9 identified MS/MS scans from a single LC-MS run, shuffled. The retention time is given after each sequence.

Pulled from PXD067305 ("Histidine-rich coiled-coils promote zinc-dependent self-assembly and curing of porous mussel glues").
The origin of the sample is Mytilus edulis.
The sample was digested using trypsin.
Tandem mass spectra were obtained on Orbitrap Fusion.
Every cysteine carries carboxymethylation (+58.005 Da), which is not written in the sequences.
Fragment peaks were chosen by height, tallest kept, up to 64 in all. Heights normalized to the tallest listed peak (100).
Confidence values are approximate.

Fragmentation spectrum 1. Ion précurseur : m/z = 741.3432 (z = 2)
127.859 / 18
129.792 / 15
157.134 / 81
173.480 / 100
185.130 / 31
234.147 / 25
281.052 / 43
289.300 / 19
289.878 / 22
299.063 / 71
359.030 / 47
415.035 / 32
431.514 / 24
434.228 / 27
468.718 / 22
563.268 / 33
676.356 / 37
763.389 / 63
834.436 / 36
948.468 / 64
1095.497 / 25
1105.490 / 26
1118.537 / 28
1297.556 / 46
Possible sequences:
1) ALDSM[Oxidation]NASLEAESK, probability 99%
Peak identities:
127.859 / 18 "unknown"
129.792 / 15 "unknown"
157.134 / 81 "a2"
173.480 / 100 "unknown"
185.130 / 31 "b2"
234.147 / 25 "y2"
281.052 / 43 "unknown"
289.300 / 19 "unknown"
289.878 / 22 "unknown"
299.063 / 71 "unknown"
359.030 / 47 "unknown"
415.035 / 32 "unknown"
431.514 / 24 "unknown"
434.228 / 27 "y4"
468.718 / 22 "unknown"
563.268 / 33 "y5"
676.356 / 37 "y6"
763.389 / 63 "y7"
834.436 / 36 "y8"
948.468 / 64 "y9"
1095.497 / 25 "y10"
1105.490 / 26 "unknown"
1118.537 / 28 "y11-CH4SO"
1297.556 / 46 "y12"
Elution time: 32.7 minutes

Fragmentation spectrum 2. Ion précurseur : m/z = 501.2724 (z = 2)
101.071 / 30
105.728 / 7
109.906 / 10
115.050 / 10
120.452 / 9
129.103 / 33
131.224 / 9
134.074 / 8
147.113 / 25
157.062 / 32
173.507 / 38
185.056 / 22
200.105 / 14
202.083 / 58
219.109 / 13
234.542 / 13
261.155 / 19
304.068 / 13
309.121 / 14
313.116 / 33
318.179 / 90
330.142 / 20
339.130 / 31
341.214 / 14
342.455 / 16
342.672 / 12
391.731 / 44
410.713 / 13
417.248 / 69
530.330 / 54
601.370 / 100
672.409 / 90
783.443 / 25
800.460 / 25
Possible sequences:
1) SNQAALVGNK, probability 99%
Peak identities:
101.071 / 30 "immonium Q"
105.728 / 7 "unknown"
109.906 / 10 "unknown"
115.050 / 10 "unknown"
120.452 / 9 "unknown"
129.103 / 33 "y1-H2O"
131.224 / 9 "unknown"
134.074 / 8 "unknown"
147.113 / 25 "y1"
157.062 / 32 "unknown"
173.507 / 38 "unknown"
185.056 / 22 "b2-NH3"
200.105 / 14 "int. QA"
202.083 / 58 "b2"
219.109 / 13 "unknown"
234.542 / 13 "unknown"
261.155 / 19 "y2"
304.068 / 13 "unknown"
309.121 / 14 "unknown"
313.116 / 33 "b3-NH3"
318.179 / 90 "y3"
330.142 / 20 "b3"
339.130 / 31 "unknown"
341.214 / 14 "unknown"
342.455 / 16 "unknown"
342.672 / 12 "unknown"
391.731 / 44 "unknown"
410.713 / 13 "unknown"
417.248 / 69 "y4"
530.330 / 54 "y5"
601.370 / 100 "y6"
672.409 / 90 "y7"
783.443 / 25 "y8-NH3"
800.460 / 25 "y8"
Elution time: 24.1 minutes

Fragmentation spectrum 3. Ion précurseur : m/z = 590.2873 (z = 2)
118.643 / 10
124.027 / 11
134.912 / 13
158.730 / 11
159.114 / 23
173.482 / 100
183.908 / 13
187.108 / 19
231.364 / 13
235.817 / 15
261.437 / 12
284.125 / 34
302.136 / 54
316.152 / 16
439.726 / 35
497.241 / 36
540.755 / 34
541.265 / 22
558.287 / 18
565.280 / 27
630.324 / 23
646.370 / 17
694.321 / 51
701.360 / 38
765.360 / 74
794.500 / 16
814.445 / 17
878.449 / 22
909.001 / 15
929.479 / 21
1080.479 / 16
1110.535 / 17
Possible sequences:
1) VSDLAEDM[Oxidation]KR, probability 99%
Peak identities:
118.643 / 10 "unknown"
124.027 / 11 "unknown"
134.912 / 13 "unknown"
158.730 / 11 "unknown"
159.114 / 23 "a2"
173.482 / 100 "unknown"
183.908 / 13 "unknown"
187.108 / 19 "b2"
231.364 / 13 "unknown"
235.817 / 15 "unknown"
261.437 / 12 "unknown"
284.125 / 34 "b3-H2O"
302.136 / 54 "b3"
316.152 / 16 "int. SDL"
439.726 / 35 "y7 2+"
497.241 / 36 "y8 2+"
540.755 / 34 "y9 2+"
541.265 / 22 "unknown"
558.287 / 18 "prec-CH4SO 2+"
565.280 / 27 "y4"
630.324 / 23 "y5-CH4SO"
646.370 / 17 "unknown"
694.321 / 51 "y5"
701.360 / 38 "y6-CH4SO"
765.360 / 74 "y6"
794.500 / 16 "unknown"
814.445 / 17 "y7-CH4SO"
878.449 / 22 "y7"
909.001 / 15 "unknown"
929.479 / 21 "y8-CH4SO"
1080.479 / 16 "unknown"
1110.535 / 17 "unknown"
Elution time: 21.7 minutes

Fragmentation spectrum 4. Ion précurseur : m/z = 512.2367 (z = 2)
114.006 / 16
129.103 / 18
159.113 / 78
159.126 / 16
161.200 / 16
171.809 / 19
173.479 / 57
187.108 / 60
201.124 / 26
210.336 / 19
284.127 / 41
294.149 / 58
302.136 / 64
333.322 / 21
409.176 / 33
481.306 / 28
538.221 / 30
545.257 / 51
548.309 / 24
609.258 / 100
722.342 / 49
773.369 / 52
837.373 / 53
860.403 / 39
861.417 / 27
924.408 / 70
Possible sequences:
1) VSDLAEDM[Oxidation]K, probability 99%
Peak identities:
114.006 / 16 "unknown"
129.103 / 18 "y1-H2O"
159.113 / 78 "a2"
159.126 / 16 "unknown"
161.200 / 16 "unknown"
171.809 / 19 "unknown"
173.479 / 57 "unknown"
187.108 / 60 "b2"
201.124 / 26 "unknown"
210.336 / 19 "unknown"
284.127 / 41 "b3-H2O"
294.149 / 58 "y2"
302.136 / 64 "b3"
333.322 / 21 "unknown"
409.176 / 33 "y3"
481.306 / 28 "unknown"
538.221 / 30 "y4"
545.257 / 51 "y5-CH4SO"
548.309 / 24 "unknown"
609.258 / 100 "y5"
722.342 / 49 "y6"
773.369 / 52 "y7-CH4SO"
837.373 / 53 "y7"
860.403 / 39 "y8-CH4SO"
861.417 / 27 "unknown"
924.408 / 70 "y8"
Elution time: 24.8 minutes

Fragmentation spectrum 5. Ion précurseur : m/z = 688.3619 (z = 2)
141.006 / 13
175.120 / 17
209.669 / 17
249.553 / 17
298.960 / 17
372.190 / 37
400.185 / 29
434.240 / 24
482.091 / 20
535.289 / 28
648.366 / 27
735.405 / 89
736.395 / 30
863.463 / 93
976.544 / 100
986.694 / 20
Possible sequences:
1) GGDGLLQSLTATSR, probability 99%
Peak identities:
141.006 / 13 "unknown"
175.120 / 17 "y1"
209.669 / 17 "unknown"
249.553 / 17 "unknown"
298.960 / 17 "unknown"
372.190 / 37 "a5"
400.185 / 29 "b5"
434.240 / 24 "y4"
482.091 / 20 "unknown"
535.289 / 28 "y5"
648.366 / 27 "y6"
735.405 / 89 "y7"
736.395 / 30 "unknown"
863.463 / 93 "y8"
976.544 / 100 "y9"
986.694 / 20 "unknown"
Elution time: 51.0 minutes

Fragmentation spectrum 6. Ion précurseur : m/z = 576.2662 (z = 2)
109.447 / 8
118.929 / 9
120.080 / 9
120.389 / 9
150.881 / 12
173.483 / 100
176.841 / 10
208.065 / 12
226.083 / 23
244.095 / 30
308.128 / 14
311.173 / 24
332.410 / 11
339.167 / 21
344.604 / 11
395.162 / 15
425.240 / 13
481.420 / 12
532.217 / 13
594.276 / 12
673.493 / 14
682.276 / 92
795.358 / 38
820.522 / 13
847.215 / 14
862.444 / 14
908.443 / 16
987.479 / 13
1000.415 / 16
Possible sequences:
1) ENLISEASCK, probability 99%
Peak identities:
109.447 / 8 "unknown"
118.929 / 9 "unknown"
120.080 / 9 "unknown"
120.389 / 9 "unknown"
150.881 / 12 "unknown"
173.483 / 100 "unknown"
176.841 / 10 "unknown"
208.065 / 12 "unknown"
226.083 / 23 "b2-H2O"
244.095 / 30 "b2"
308.128 / 14 "y2"
311.173 / 24 "unknown"
332.410 / 11 "unknown"
339.167 / 21 "b3-H2O"
344.604 / 11 "unknown"
395.162 / 15 "y3"
425.240 / 13 "unknown"
481.420 / 12 "unknown"
532.217 / 13 "unknown"
594.276 / 12 "unknown"
673.493 / 14 "unknown"
682.276 / 92 "y6"
795.358 / 38 "y7"
820.522 / 13 "unknown"
847.215 / 14 "unknown"
862.444 / 14 "unknown"
908.443 / 16 "y8"
987.479 / 13 "unknown"
1000.415 / 16 "unknown"
Elution time: 37.5 minutes

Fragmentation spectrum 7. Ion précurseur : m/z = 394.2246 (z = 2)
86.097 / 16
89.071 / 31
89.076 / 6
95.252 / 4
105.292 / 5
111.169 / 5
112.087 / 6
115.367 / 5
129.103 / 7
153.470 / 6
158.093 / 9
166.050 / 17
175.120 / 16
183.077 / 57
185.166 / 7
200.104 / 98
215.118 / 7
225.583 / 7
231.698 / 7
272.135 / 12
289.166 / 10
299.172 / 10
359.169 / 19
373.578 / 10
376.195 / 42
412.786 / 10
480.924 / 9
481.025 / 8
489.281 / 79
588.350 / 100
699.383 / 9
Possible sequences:
1) AQVLSGGR, probability 99%
Peak identities:
86.097 / 16 "immonium L/I"
89.071 / 31 "unknown"
89.076 / 6 "unknown"
95.252 / 4 "unknown"
105.292 / 5 "unknown"
111.169 / 5 "unknown"
112.087 / 6 "immonium R-NH3"
115.367 / 5 "unknown"
129.103 / 7 "unknown"
153.470 / 6 "unknown"
158.093 / 9 "y1-NH3"
166.050 / 17 "unknown"
175.120 / 16 "y1"
183.077 / 57 "b2-NH3"
185.166 / 7 "unknown"
200.104 / 98 "b2"
215.118 / 7 "y2-NH3"
225.583 / 7 "unknown"
231.698 / 7 "unknown"
272.135 / 12 "y3-NH3"
289.166 / 10 "y3"
299.172 / 10 "b3"
359.169 / 19 "y4-NH3"
373.578 / 10 "unknown"
376.195 / 42 "y4"
412.786 / 10 "unknown"
480.924 / 9 "unknown"
481.025 / 8 "unknown"
489.281 / 79 "y5"
588.350 / 100 "y6"
699.383 / 9 "y7-NH3"
Elution time: 22.9 minutes

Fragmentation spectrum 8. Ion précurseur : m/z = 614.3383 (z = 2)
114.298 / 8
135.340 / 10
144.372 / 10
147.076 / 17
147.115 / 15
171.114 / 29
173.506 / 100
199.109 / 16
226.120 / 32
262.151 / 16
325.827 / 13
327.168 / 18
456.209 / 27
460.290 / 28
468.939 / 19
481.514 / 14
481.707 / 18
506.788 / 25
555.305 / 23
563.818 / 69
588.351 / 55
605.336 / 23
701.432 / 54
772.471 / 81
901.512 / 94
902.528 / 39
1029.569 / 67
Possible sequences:
1) TPQEAIQVVSR, probability 99%
Peak identities:
114.298 / 8 "unknown"
135.340 / 10 "unknown"
144.372 / 10 "unknown"
147.076 / 17 "unknown"
147.115 / 15 "unknown"
171.114 / 29 "a2"
173.506 / 100 "unknown"
199.109 / 16 "b2"
226.120 / 32 "int. PQ"
262.151 / 16 "y2"
325.827 / 13 "unknown"
327.168 / 18 "b3"
456.209 / 27 "b4"
460.290 / 28 "y4"
468.939 / 19 "unknown"
481.514 / 14 "unknown"
481.707 / 18 "unknown"
506.788 / 25 "unknown"
555.305 / 23 "y10-NH3 2+"
563.818 / 69 "y10 2+"
588.351 / 55 "y5"
605.336 / 23 "prec-H2O 2+"
701.432 / 54 "y6"
772.471 / 81 "y7"
901.512 / 94 "y8"
902.528 / 39 "unknown"
1029.569 / 67 "y9"
Elution time: 37.0 minutes

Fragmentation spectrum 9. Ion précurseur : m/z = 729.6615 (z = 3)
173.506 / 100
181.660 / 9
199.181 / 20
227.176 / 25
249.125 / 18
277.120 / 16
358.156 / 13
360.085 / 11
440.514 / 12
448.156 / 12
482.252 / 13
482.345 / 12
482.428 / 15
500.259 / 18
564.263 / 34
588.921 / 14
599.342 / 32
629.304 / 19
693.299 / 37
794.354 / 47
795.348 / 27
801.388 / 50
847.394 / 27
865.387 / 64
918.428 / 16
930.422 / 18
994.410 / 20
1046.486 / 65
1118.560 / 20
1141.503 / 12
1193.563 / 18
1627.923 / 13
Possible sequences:
1) KDLELSCAQFEATEQNM[Oxidation]R, probability 99%
Peak identities:
173.506 / 100 "unknown"
181.660 / 9 "unknown"
199.181 / 20 "unknown"
227.176 / 25 "unknown"
249.125 / 18 "int. FE-CO"
277.120 / 16 "int. FE"
358.156 / 13 "unknown"
360.085 / 11 "unknown"
440.514 / 12 "unknown"
448.156 / 12 "unknown"
482.252 / 13 "unknown"
482.345 / 12 "unknown"
482.428 / 15 "unknown"
500.259 / 18 "y4-CH4SO"
564.263 / 34 "y4"
588.921 / 14 "unknown"
599.342 / 32 "b5"
629.304 / 19 "y5-CH4SO"
693.299 / 37 "y5"
794.354 / 47 "y6"
795.348 / 27 "unknown"
801.388 / 50 "y7-CH4SO"
847.394 / 27 "b7"
865.387 / 64 "y7"
918.428 / 16 "b8"
930.422 / 18 "unknown"
994.410 / 20 "y8"
1046.486 / 65 "b9"
1118.560 / 20 "unknown"
1141.503 / 12 "y9"
1193.563 / 18 "b10"
1627.923 / 13 "unknown"
Elution time: 43.9 minutes